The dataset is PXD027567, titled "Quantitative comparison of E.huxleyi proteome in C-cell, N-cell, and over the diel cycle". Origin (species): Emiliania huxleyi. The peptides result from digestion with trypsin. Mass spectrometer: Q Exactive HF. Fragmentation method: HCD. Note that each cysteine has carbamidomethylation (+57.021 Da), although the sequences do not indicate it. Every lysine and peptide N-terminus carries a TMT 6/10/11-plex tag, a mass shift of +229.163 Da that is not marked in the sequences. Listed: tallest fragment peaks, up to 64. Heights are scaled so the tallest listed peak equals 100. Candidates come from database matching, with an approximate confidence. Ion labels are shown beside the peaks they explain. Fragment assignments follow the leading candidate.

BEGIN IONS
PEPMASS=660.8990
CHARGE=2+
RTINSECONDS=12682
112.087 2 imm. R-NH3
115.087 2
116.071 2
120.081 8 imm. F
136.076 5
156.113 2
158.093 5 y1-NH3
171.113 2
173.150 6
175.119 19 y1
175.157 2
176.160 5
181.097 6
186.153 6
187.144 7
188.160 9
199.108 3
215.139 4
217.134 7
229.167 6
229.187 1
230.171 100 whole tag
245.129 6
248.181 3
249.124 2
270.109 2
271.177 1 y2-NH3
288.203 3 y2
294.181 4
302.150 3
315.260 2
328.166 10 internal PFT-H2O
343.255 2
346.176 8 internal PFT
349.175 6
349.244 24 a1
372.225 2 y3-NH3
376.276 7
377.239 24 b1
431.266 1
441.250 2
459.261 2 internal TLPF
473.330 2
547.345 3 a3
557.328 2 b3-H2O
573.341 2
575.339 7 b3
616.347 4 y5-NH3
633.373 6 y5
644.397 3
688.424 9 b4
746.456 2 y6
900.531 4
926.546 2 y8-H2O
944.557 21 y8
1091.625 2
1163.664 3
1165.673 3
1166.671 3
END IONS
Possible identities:
- FPTLPFTLR (99%)
Modified residues: only the fixed ones | Theoretical neutral mass: 1319.7804 Da | Intensity explained: 66% | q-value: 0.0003 | Neutral mass: 1319.783 Da | Order not shown by the fragments: P2-T3, P5-T7